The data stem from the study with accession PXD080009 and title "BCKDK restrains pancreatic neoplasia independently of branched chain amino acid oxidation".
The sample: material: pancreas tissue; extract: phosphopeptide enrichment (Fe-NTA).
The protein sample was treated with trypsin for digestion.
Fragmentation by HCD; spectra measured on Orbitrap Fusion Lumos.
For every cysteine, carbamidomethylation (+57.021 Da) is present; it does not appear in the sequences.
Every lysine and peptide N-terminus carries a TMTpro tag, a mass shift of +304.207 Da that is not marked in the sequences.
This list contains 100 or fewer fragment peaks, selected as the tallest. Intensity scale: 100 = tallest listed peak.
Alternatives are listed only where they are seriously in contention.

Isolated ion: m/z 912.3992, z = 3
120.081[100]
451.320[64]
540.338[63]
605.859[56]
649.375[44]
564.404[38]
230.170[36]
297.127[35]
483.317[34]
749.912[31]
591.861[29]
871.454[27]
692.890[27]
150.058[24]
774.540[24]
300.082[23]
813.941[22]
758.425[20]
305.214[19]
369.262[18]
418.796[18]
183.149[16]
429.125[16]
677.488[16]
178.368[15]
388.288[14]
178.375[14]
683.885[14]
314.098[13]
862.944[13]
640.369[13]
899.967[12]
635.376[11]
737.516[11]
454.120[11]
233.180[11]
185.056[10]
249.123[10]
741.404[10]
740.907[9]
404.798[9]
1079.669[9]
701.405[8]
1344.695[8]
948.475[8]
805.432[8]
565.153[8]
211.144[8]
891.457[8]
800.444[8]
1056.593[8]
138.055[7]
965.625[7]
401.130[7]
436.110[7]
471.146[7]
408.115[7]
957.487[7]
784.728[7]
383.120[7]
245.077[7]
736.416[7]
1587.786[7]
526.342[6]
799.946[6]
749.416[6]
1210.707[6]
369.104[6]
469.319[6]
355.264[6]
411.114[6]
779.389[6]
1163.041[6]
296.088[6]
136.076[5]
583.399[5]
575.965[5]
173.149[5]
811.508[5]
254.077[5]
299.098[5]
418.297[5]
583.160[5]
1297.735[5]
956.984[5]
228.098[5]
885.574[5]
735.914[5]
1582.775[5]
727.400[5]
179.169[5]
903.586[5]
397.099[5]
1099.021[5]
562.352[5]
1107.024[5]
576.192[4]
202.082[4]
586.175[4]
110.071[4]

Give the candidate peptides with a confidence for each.
KVENMSSNQDGNDS[Phospho]DEFM
Est. probability: 0.99

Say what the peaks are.
- 120.081: Imm-F
- 540.338: b4++
- 605.859: b5++
- 649.375: b6++
- 297.127: y2
- 483.317: b3++
- 749.912: b8++
- 871.454: b10++
- 692.890: b7++
- 150.058: y1
- 813.941: b9++
- 305.214: intact tag
- 369.262: b1++
- 418.796: b2++
- 683.885: b7-H2O++
- 862.944: b10-NH3++
- 640.369: b6-H2O++
- 899.967: b11++
- 737.516: b1
- 741.404: b8-NH3++
- 740.907: b8-H2O++
- 1079.669: b4
- 948.475: b12-NH3++
- 805.432: b9-NH3++
- 891.457: b11-NH3++
- 965.625: b3
- 957.487: b12++ isotope
- 245.077: int DE
- 1210.707: b5
- 1297.735: b6
- 956.984: b12++
- 202.082: int SN

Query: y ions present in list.
y1 and y2.

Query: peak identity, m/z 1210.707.
Peak m/z 1210.707 -> b5: the first 5 residues (KVENM), charge 1+.

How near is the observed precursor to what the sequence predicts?
The theoretical value, m/z 912.3989, yields a relative error of +0.3 ppm.

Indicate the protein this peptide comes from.
Coiled-coil domain-containing protein 25 (Ccdc25, Q78PG9), residues 191 to 208.